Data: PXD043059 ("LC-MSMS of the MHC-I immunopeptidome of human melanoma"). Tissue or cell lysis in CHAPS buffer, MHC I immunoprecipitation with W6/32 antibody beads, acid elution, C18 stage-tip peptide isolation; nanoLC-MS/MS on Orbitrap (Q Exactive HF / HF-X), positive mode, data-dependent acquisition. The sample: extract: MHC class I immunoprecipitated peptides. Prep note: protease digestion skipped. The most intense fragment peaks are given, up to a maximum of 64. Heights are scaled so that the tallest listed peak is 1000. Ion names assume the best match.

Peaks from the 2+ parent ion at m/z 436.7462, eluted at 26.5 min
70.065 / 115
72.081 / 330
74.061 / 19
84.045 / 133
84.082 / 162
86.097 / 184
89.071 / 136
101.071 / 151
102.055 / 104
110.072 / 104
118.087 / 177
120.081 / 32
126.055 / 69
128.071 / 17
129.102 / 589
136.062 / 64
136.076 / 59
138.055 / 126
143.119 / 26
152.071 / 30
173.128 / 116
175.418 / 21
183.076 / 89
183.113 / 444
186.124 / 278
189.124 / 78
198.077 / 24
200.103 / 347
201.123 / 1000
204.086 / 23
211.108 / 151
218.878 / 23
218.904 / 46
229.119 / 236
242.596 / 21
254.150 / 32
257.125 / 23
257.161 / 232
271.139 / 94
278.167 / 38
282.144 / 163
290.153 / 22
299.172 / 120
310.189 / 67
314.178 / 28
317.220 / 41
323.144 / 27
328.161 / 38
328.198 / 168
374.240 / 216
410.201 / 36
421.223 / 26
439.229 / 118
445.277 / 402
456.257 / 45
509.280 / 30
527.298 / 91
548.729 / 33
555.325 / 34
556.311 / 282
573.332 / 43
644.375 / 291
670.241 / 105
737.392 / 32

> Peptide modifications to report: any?
No, none.

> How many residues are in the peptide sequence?
Residues: 9.

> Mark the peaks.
{"118.09": "y1+ +V", "189.12": "y2+ +A", "317.22": "y3+ +K", "374.24": "y4+ +G", "445.28": "y5+ +A", "573.33": "y6+ +Q", "644.38": "y7+ +A", "229.12": "b2+ +EV", "556.31": "y6-NH3+", "314.18": "y7-NH3++", "211.11": "b2-H2O+", "282.14": "b3-H2O+", "410.20": "b4-H2O+", "737.39": "b8-H2O+", "102.06": "a1+", "201.12": "a2+", "186.12": "internal GK", "200.10": "internal AQ", "257.13": "internal QAG", "257.16": "internal AGK", "271.14": "internal AQA", "299.17": "internal VAQ", "328.16": "internal AQAG", "328.20": "internal AGKA", "72.08": "imm. V", "84.05": "imm. E-H2O", "84.08": "imm. K-NH3", "101.07": "imm. Q"}

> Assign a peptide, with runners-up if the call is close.
1) EVAQAGKAV | firm

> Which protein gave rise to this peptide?
E3 ubiquitin-protein ligase TRIM33 (TRIM33, Q9UPN9), residues 1061 to 1069.